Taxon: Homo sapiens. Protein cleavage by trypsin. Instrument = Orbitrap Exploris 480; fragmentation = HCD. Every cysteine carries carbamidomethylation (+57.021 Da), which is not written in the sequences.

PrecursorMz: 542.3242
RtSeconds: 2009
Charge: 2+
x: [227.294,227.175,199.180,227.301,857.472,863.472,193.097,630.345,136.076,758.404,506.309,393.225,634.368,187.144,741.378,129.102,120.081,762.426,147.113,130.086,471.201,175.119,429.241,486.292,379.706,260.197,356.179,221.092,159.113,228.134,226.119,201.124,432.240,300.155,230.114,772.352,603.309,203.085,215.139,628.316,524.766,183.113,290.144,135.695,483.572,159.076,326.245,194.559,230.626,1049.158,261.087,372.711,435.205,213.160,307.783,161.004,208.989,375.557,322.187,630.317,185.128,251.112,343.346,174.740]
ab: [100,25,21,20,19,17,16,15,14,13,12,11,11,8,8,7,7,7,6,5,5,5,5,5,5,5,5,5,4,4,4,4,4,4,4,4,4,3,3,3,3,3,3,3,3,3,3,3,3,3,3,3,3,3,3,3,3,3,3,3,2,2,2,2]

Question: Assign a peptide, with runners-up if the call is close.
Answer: LLVQGSPELK [0.99]

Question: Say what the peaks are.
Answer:
147.113 → y1
260.197 → y2
486.292 → y4
630.345 → y6
758.404 → y7
379.706 → y7++
857.472 → y8
429.241 → y8++
227.175 → b2
326.245 → b3
129.102 → y1-H2O
130.086 → y1-NH3
741.378 → y7-NH3
199.180 → a2

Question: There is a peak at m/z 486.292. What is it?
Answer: Ion: y4. m/z: 486.292. Corresponds to the last 4 residues (PELK), charge 1+.